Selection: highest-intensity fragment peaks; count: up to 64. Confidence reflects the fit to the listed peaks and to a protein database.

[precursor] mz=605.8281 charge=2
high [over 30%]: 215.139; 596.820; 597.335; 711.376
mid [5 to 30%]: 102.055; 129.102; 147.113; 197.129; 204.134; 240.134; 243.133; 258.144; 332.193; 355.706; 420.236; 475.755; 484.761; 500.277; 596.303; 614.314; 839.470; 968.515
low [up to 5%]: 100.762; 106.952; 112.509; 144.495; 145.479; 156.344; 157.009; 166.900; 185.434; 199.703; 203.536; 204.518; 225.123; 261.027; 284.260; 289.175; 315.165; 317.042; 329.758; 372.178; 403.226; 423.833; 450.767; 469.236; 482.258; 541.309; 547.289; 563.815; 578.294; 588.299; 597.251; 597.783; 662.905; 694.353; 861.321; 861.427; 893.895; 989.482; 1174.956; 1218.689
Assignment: EIEKNPPAQGK (prob. 0.90)
Formula: C52H87N15O18 | Precursor error: +5.2 ppm | Explained intensity: 79% | Bond coverage: 10 of 10 | From protein: RNA-binding protein 12 (RBM12, Q9NTZ6) | Order not fixed by the main ion series: none
Peak labels: y1+ 147.113, y2+ 204.134, y3+ 332.193, y4+ 403.226, y6+ 597.335, y8+ 839.470, y8++ 420.236, y9+ 968.515, y9++ 484.761, y10++ 541.309, b2+ 243.133, b3+ 372.178, b4+ 500.277, b5+ 614.314, b6+ 711.376, y1-H2O+ 129.102, y3-NH3+ 315.165, y9-H2O++ 475.755, b2-H2O+ 225.123, b4-H2O+ 482.258, b5-H2O+ 596.303, a1+ 102.055, a2+ 215.139, precursor-H2O++ 596.820, internal-EK-H2O 240.134, internal-EK 258.144

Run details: The sample material stems from Homo sapiens. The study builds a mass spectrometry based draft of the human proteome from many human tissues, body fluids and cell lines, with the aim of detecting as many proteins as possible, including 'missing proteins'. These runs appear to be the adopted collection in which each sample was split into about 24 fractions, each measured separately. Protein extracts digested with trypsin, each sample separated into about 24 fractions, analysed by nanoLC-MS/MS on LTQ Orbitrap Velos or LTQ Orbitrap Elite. The peptides come from proteins digested with trypsin. How were the ions fragmented? By HCD.